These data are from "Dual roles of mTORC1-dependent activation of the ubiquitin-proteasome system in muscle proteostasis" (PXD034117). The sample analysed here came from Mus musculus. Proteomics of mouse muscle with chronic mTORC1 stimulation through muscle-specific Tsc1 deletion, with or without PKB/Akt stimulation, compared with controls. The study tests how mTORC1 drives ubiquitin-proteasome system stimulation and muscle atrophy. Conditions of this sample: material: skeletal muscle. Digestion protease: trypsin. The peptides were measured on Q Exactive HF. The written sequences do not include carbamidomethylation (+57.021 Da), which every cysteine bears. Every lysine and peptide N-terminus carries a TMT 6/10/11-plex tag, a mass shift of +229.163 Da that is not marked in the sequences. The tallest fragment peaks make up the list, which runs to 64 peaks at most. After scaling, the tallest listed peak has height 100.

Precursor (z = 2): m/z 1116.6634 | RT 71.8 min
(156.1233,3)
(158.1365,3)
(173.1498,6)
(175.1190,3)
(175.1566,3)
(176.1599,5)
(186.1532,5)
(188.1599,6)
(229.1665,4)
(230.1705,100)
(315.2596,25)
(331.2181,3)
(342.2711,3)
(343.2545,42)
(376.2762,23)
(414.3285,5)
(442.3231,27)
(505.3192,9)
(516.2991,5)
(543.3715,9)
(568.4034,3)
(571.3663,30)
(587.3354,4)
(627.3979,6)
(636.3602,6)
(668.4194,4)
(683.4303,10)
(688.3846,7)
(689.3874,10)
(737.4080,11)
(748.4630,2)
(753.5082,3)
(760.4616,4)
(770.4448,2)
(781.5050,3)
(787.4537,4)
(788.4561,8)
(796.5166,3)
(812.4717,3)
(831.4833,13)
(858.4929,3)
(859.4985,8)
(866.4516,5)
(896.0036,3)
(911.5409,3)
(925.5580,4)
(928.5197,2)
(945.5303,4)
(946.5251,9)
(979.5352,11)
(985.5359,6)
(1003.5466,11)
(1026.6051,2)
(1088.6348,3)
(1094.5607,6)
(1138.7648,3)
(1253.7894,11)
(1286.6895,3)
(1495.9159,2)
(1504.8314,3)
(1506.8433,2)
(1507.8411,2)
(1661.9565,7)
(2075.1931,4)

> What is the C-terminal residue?
Lysine, written K.

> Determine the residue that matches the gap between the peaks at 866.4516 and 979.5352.
The spacing comes out at 113.0836. That corresponds to leucine or isoleucine (L/I), residue mass 113.0841.

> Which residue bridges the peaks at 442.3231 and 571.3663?
Difference 129.0432, in line with glutamate (E) (residue mass 129.0426).

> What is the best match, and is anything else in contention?
IVEPLKDIETMEK
Probability correct: 99%

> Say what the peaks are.
intact tag: 230.1705
b1: 343.2545
b3: 571.3663
b2: 442.3231
a1: 315.2596
y1: 376.2762
y10++: 831.4833
y4: 737.4080
b7: 1253.7894
y6: 979.5352
int(PLKD): 683.4303
y2: 505.3192
a3: 543.3715
y10: 1661.9565
y3: 636.3602
y7: 1094.5607
b7++: 627.3979
y5: 866.4516
a2: 414.3285
b4: 668.4194
int(PLKDIE): 925.5580
y12++: 945.5303
b5: 781.5050
int(PLKDI): 796.5166
a5: 753.5082
b6: 1138.7648
y11++: 896.0036
int(PLK): 568.4034
b9++: 748.4630
b9: 1495.9159

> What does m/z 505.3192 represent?
m/z 505.3192 is due to y2, that is, the last 2 residues (EK), charge 1+.

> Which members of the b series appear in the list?
b1, b2, b3, b4, b5, b6, b7 and b9.

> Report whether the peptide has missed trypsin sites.
Cleavage was missed after K6, for a total of 1.

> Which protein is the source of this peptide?
Titin (Ttn, A2ASS6), residues 14525 to 14537.